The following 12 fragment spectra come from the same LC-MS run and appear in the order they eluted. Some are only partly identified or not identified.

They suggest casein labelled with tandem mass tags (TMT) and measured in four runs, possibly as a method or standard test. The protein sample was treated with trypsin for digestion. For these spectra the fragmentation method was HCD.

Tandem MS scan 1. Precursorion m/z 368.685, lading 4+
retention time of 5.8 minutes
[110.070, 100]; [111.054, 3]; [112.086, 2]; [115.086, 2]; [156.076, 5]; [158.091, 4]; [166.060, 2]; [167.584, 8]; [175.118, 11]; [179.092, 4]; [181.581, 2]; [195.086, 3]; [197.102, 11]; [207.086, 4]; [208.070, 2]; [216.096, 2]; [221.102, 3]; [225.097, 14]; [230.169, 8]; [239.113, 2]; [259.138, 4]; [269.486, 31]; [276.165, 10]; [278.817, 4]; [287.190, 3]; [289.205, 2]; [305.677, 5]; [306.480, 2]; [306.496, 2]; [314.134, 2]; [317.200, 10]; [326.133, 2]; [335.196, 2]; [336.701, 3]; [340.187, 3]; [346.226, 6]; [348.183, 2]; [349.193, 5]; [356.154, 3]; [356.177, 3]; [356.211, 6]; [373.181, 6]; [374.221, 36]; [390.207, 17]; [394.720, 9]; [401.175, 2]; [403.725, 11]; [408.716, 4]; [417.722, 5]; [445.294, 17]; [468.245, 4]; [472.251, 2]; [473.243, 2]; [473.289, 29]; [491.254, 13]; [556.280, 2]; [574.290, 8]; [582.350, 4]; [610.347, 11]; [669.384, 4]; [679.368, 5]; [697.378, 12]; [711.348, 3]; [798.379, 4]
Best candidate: (tmt)-SGVHSHM(ox)TNTR, 0.99
Monoisotopic mass: 1470.7201 Da
Bond coverage: 10 of 10
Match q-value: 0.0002
Peaks accounted for:
110.070: immonium H
112.086: immonium R-NH3
158.091: y1-NH3
175.118: y1
197.102: HS-CO internal
207.086: HS-H2O internal
216.096: TN internal
225.097: HS internal
230.169: cleaved tag
259.138: y2-NH3
276.165: y2
278.817: b6+++
289.205: a1
305.677: b4++
317.200: b1
340.187: b5-H2O++
346.226: a2
349.193: b5++
356.211: b2-H2O
373.181: y3-NH3
374.221: b2
390.207: y3
408.716: b6-H2O++
417.722: b6++
445.294: a3
473.243: y4-H2O
473.289: b3
491.254: y4
574.290: y5-CH4SO
582.350: a4
610.347: b4
669.384: a5
679.368: b5-H2O
697.378: b5
711.348: y6-CH4SO
798.379: y7-CH4SO

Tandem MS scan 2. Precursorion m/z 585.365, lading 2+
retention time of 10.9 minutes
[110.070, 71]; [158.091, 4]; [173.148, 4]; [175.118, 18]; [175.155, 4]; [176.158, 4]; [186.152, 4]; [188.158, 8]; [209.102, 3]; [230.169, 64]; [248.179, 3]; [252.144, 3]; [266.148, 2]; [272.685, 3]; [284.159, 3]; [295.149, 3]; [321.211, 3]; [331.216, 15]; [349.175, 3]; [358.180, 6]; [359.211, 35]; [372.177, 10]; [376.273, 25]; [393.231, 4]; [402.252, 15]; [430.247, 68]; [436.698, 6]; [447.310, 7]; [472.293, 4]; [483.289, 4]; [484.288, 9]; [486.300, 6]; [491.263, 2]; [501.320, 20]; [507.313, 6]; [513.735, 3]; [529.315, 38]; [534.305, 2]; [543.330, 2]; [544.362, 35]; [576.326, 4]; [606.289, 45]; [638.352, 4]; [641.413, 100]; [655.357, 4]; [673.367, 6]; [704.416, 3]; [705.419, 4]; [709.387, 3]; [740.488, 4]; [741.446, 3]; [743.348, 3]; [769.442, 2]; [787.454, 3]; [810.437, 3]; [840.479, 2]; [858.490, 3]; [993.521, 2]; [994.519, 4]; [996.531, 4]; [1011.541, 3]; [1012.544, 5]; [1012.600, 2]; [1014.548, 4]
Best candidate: (tmt)-EAVPPAK(tmt), 0.95
Monoisotopic mass: 1168.7222 Da
Bond coverage: 6 of 6
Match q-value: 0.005
Peaks accounted for:
230.169: cleaved tag
266.148: PPA internal
321.211: y4++
331.216: a1
359.211: b1
376.273: y1
402.252: a2
430.247: b2
447.310: y2
501.320: a3
529.315: b3
544.362: y3
641.413: y4
740.488: y5

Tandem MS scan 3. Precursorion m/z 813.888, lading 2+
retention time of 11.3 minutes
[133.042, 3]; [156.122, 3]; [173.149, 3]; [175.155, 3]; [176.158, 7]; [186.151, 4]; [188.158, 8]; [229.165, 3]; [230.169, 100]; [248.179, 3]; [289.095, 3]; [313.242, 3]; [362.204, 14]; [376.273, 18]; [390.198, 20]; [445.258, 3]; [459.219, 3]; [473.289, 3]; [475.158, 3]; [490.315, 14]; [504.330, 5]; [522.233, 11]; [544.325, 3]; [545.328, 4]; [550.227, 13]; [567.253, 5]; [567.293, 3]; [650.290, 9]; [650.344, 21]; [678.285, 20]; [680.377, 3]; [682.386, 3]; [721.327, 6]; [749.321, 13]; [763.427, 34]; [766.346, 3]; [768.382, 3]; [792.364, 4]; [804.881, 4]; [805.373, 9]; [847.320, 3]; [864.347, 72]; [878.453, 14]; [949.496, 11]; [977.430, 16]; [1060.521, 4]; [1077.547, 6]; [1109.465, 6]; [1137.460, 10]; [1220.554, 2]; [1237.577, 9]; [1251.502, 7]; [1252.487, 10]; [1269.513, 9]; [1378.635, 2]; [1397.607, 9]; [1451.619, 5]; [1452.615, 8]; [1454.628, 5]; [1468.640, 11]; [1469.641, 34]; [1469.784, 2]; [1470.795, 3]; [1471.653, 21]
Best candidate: (tmt)-C(cam)C(cam)QADLC(cam)NK(tmt), 0.99
Monoisotopic mass: 1625.7730 Da
Bond coverage: 8 of 8
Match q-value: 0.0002
Peaks accounted for:
133.042: immonium C(cam)
230.169: cleaved tag
289.095: C(cam)Q internal
362.204: a1
376.273: y1
390.198: b1
473.289: y2-NH3
475.158: C(cam)QAD internal
490.315: y2
522.233: a2
550.227: b2
650.290: a3
650.344: y3
678.285: b3
721.327: a4
749.321: b4
763.427: y4
804.881: p-H2O++
805.373: p-NH3++
847.320: b5-NH3
864.347: b5
878.453: y5
949.496: y6
977.430: b6
1060.521: y7-NH3
1077.547: y7
1109.465: a7
1137.460: b7
1220.554: y8-NH3
1237.577: y8
1251.502: b8

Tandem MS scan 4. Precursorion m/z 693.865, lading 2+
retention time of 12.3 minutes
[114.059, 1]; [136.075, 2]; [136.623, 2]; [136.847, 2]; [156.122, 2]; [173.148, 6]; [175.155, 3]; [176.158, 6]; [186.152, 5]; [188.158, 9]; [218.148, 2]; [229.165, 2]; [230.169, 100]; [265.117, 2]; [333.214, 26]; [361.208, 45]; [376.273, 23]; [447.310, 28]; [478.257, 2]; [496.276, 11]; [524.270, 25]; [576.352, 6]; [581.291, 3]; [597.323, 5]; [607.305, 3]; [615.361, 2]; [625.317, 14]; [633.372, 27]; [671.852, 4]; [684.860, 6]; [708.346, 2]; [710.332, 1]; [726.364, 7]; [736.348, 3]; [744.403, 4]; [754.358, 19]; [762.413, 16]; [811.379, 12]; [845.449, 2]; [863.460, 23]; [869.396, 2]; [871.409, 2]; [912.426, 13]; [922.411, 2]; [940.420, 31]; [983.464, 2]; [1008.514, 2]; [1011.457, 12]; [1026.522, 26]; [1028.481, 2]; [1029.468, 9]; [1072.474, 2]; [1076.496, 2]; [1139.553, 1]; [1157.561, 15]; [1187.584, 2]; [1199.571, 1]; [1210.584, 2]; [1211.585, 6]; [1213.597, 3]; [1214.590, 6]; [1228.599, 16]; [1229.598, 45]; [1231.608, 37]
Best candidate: (tmt)-MYTEGEAK(tmt), 0.99
Monoisotopic mass: 1385.7266 Da
Bond coverage: 7 of 7
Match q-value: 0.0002
Peaks accounted for:
136.075: immonium Y
230.169: cleaved tag
265.117: YT internal
333.214: a1
361.208: b1
376.273: y1
447.310: y2
496.276: a2
524.270: b2
576.352: y3
597.323: a3
607.305: b3-H2O
615.361: y4-H2O
625.317: b3
633.372: y4
684.860: p-H2O++
726.364: a4
736.348: b4-H2O
744.403: y5-H2O
754.358: b4
762.413: y5
811.379: b5
845.449: y6-H2O
863.460: y6
912.426: a6
922.411: b6-H2O
940.420: b6
983.464: a7
1008.514: y7-H2O
1011.457: b7
1026.522: y7

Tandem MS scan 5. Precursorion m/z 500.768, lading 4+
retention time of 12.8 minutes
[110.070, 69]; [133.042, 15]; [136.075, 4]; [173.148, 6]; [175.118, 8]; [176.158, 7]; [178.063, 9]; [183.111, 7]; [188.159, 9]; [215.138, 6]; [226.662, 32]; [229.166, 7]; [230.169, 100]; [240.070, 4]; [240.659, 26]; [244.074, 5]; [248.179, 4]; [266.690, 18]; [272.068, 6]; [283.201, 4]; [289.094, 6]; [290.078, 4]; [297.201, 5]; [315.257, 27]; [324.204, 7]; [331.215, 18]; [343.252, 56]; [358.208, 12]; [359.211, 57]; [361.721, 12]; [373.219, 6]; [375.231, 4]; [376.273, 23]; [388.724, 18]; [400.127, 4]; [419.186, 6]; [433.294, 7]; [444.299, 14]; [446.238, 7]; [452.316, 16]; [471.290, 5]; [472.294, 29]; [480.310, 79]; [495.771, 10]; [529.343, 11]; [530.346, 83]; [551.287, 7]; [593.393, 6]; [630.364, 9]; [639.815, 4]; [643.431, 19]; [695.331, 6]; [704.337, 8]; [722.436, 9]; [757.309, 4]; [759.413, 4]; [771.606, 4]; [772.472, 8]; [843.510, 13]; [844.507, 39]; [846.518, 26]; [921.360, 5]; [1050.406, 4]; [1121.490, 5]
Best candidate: (tmt)-IHLEC(cam)QVDEDRK(tmt), 0.99
Monoisotopic mass: 1999.0563 Da
Bond coverage: 10 of 11
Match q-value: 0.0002
Peaks accounted for:
110.070: immonium H
133.042: immonium C(cam)
230.169: cleaved tag
240.659: b2++
266.690: y2++
297.201: b3++
315.257: a1
324.204: y3++
343.252: b1
361.721: b4++
376.273: y1
388.724: y4++
446.238: y5++
452.316: a2
480.310: b2
495.771: y6++
551.287: y7-NH3++
593.393: b3
639.815: y8++
695.331: y9-H2O++
704.337: y9++
722.436: b4
759.413: y4-NH3

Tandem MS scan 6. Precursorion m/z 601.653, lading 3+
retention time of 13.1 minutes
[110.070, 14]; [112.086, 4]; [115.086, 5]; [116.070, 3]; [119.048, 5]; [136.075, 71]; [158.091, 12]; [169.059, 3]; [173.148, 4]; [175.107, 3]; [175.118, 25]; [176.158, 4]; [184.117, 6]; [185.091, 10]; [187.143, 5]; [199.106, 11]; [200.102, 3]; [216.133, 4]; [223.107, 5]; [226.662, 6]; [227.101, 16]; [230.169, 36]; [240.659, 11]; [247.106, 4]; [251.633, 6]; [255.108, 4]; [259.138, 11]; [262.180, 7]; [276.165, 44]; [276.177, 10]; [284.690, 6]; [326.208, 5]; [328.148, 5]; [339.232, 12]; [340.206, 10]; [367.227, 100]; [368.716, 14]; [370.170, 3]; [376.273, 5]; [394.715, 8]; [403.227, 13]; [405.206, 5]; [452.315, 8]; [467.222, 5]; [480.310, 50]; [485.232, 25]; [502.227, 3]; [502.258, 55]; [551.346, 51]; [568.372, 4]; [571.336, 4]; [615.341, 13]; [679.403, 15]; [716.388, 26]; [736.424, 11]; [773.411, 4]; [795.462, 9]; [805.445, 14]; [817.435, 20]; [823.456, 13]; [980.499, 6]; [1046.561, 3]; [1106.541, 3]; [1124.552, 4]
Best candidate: (tmt)-HLAQGSYTTLPETR, 0.99
Monoisotopic mass: 1801.9526 Da
Bond coverage: 13 of 13
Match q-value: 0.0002
Peaks accounted for:
110.070: immonium H
112.086: immonium R-NH3
136.075: immonium Y
158.091: y1-NH3
175.118: y1
184.117: b1++
199.106: PE-CO internal
200.102: AQ internal
227.101: PE internal
230.169: cleaved tag
240.659: b2++
251.633: y4++
259.138: y2-NH3
276.165: y2
276.177: b3++
328.148: PET internal
339.232: a1
340.206: b4++
367.227: b1
368.716: b5++
403.227: b6-H2O++
405.206: y3
452.315: a2
480.310: b2
485.232: y4-NH3
502.258: y4
551.346: b3
615.341: y5
679.403: b4
716.388: y6
736.424: b5
795.462: a6
805.445: b6-H2O
817.435: y7
823.456: b6
980.499: y8
1106.541: y10-H2O
1124.552: y10

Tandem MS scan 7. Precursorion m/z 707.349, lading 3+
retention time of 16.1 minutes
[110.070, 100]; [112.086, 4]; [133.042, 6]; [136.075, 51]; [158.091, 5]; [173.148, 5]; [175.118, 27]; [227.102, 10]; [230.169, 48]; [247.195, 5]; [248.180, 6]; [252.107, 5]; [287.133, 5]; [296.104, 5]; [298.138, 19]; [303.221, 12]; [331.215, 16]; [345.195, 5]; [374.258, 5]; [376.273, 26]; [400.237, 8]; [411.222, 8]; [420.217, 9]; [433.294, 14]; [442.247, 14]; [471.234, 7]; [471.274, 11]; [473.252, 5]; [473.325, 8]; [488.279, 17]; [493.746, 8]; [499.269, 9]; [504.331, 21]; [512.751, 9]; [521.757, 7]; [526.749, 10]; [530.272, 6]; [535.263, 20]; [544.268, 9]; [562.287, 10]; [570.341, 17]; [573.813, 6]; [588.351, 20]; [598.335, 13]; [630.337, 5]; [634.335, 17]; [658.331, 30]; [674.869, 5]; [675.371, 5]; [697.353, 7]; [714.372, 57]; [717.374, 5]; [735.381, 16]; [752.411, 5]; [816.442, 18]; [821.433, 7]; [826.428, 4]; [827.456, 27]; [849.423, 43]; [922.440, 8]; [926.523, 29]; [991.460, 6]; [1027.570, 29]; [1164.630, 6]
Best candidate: (tmt)-GDAGQYTC(cam)YASNVAGK(tmt), 0.90
Monoisotopic mass: 2119.0410 Da
Bond coverage: 7 of 15
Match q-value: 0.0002
Peaks accounted for:
133.042: immonium C(cam)
136.075: immonium Y
230.169: cleaved tag
376.273: y1
433.294: y2
473.252: b3
504.331: y3
530.272: b4
630.337: a5
658.331: b5
922.440: b7

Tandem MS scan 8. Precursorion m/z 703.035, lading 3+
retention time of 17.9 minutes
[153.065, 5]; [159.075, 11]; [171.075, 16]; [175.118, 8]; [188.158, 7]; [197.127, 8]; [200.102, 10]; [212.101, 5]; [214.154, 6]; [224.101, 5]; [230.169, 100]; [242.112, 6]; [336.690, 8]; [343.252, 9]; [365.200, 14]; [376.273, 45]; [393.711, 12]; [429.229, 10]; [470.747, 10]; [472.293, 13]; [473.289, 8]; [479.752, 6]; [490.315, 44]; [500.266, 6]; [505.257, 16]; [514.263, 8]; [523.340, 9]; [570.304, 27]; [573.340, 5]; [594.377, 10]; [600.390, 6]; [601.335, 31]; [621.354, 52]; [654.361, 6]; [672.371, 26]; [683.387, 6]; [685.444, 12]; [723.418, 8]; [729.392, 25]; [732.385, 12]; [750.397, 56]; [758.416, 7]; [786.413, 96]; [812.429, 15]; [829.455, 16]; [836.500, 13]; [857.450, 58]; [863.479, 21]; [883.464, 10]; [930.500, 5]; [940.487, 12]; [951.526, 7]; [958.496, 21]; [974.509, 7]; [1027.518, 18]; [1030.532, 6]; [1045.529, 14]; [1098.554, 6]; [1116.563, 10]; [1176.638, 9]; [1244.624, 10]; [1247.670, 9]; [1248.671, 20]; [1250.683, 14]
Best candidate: (tmt)-LEEAGGATSAQIEMNK(tmt), 0.99
Monoisotopic mass: 2106.1033 Da
Bond coverage: 15 of 15
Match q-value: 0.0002
Peaks accounted for:
159.075: SA internal
200.102: AQ internal
230.169: cleaved tag
343.252: b1
376.273: y1
472.293: b2
473.289: y2-NH3
490.315: y2
573.340: a3
601.335: b3
621.354: y3
654.361: b4-H2O
672.371: b4
729.392: b5
732.385: y4-H2O
750.397: y4
758.416: a6
786.413: b6
829.455: a7
857.450: b7
863.479: y5
930.500: a8
940.487: b8-H2O
958.496: b8
974.509: y6-NH3
1027.518: b9-H2O
1045.529: b9
1098.554: b10-H2O
1116.563: b10
1244.624: b11

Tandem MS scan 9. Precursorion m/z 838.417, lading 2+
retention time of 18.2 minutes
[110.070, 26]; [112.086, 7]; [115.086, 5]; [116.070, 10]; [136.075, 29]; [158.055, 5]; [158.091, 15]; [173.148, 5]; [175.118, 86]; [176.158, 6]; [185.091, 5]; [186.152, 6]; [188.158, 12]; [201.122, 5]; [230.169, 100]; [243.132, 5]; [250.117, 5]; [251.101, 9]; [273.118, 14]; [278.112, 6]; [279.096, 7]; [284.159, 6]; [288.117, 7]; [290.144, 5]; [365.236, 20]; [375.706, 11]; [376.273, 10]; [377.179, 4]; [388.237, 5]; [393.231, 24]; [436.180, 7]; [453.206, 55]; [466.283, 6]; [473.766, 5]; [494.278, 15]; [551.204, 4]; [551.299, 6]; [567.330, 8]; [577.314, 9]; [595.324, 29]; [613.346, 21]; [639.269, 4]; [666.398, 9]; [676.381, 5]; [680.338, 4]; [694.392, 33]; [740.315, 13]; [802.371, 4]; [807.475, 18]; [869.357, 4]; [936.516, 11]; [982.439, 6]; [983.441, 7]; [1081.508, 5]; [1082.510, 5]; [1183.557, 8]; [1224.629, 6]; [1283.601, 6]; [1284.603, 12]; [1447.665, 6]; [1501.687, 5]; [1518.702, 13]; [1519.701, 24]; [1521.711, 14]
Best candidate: (tmt)-YTTVLETADYDR, 0.99
Monoisotopic mass: 1674.8304 Da
Bond coverage: 10 of 11
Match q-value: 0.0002
Peaks accounted for:
112.086: immonium R-NH3
136.075: immonium Y
158.091: y1-NH3
175.118: y1
201.122: TV internal
230.169: cleaved tag
243.132: LE internal
251.101: DY-CO internal
273.118: y2-NH3
279.096: DY internal
288.117: TAD internal
290.144: y2
365.236: a1
393.231: b1
436.180: y3-NH3
453.206: y3
466.283: a2
494.278: b2
551.204: y4-NH3
567.330: a3
577.314: b3-H2O
595.324: b3
639.269: y5
666.398: a4
676.381: b4-H2O
694.392: b4
740.315: y6
807.475: b5
869.357: y7
936.516: b6
982.439: y8
1081.508: y9
1082.510: y9 13C
1283.601: y11

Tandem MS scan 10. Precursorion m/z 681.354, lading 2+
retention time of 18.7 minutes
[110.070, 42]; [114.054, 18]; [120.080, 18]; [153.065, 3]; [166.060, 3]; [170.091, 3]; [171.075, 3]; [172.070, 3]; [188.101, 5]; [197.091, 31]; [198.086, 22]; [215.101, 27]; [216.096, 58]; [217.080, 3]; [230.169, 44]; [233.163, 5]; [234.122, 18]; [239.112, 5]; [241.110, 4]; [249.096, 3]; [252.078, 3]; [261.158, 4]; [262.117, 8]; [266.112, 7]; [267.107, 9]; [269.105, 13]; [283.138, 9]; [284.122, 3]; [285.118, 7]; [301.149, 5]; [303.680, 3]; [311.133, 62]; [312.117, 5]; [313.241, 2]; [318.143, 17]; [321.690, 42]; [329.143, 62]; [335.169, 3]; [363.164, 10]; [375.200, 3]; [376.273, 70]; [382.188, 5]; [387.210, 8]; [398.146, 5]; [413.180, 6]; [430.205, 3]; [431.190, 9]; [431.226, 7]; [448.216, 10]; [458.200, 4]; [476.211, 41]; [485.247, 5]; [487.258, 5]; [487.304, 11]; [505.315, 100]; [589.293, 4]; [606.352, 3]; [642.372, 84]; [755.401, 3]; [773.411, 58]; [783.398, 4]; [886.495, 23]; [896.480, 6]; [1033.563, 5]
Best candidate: (ac)-ATNFLMHEK(tmt), 0.99
Monoisotopic mass: 1360.7012 Da
Bond coverage: 8 of 8
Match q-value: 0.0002
Peaks accounted for:
110.070: immonium H
114.054: b1
120.080: immonium F
188.101: TN-CO internal
197.091: b2-H2O
198.086: TN-H2O internal
215.101: b2
216.096: TN internal
230.169: cleaved tag
233.163: FL-CO internal
234.122: NF-CO internal
239.112: HE-CO internal
241.110: MH-CO internal
249.096: HE-H2O internal
261.158: FL internal
262.117: NF internal
267.107: HE internal
269.105: MH internal
301.149: a3
311.133: b3-H2O
312.117: b3-NH3
329.143: b3
363.164: TNF internal
375.200: NFL internal
376.273: y1
382.188: LMH internal
387.210: y4++
398.146: MHE internal
448.216: a4
458.200: b4-H2O
476.211: b4
487.304: y2-H2O
505.315: y2
589.293: b5
642.372: y3
755.401: y4-H2O
773.411: y4
886.495: y5
1033.563: y6

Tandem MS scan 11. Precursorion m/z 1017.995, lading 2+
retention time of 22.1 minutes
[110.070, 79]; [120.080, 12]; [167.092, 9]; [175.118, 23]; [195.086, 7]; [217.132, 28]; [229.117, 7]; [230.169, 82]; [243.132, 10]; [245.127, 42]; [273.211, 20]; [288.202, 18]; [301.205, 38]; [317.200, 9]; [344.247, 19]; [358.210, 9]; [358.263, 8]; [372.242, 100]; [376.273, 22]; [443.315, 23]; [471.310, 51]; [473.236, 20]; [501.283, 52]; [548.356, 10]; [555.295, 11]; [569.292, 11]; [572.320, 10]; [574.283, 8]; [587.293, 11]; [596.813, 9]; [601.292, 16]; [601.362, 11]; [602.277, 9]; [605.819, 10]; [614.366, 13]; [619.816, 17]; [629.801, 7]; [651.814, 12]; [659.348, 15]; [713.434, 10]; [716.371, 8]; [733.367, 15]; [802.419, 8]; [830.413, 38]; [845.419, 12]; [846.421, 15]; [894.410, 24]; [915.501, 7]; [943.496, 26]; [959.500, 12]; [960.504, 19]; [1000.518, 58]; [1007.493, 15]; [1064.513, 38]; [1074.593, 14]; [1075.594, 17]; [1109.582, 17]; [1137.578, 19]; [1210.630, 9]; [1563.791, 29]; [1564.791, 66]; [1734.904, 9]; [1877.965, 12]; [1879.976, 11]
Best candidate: (tmt)-SM(ox)TASGNLGHTPFLDEL, 0.90
Monoisotopic mass: 2033.9931 Da
Bond coverage: 7 of 16
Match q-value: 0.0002
Peaks accounted for:
110.070: immonium H
120.080: immonium F
230.169: cleaved tag
243.132: y2-H2O
317.200: b1
358.210: PFL internal
473.236: PFLD internal
572.320: b4-CH4SO
601.292: b10++
602.277: PFLDE internal
651.814: b11++
659.348: b5-CH4SO
716.371: b6-CH4SO
733.367: y6
830.413: b14++
894.410: b7
943.496: b8-CH4SO
1000.518: b9-CH4SO
1007.493: b8
1064.513: b9
1137.578: b10-CH4SO
Likely interfering peptide: (tmt)-GVDIVMDPLGGSDTAK(tmt) (2+), giving y1 376.273, b3 501.283, y3 548.356, b4 614.366, b5 713.434, b7 959.500, y9 1074.593

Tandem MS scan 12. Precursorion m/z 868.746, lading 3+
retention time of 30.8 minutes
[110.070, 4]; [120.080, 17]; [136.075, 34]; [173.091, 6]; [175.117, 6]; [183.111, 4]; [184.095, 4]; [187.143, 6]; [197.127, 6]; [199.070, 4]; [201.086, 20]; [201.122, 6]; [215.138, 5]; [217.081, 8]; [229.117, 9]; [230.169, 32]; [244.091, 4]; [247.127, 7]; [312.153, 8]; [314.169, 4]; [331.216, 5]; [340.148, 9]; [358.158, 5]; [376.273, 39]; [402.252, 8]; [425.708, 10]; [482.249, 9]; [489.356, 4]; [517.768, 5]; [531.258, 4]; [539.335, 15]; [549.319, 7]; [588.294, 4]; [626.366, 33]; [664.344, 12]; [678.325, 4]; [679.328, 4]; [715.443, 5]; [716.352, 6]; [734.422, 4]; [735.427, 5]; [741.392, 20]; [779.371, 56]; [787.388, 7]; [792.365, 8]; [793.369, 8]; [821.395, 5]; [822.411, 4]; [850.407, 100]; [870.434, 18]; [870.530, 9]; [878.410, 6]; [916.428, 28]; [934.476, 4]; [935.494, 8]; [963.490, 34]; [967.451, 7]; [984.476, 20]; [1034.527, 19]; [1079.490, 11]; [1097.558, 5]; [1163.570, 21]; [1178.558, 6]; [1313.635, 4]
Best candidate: (tmt)-DEGFNITVGVDEETGFVYGGNR, 0.60
Peaks accounted for:
120.080: immonium F
136.075: immonium Y
175.117: y1
230.169: cleaved tag
531.258: b3
678.325: b4
792.365: b5
Likely interfering peptide: (tmt)-TAFDEAIAELDTLNEDSYK(tmt) (3+), giving y1 376.273, b2 402.252, y2 539.335, b3 549.319, y3 626.366, b4 664.344, y4 741.392, y5 870.434, y6 984.476, y7 1097.558, y9 1313.635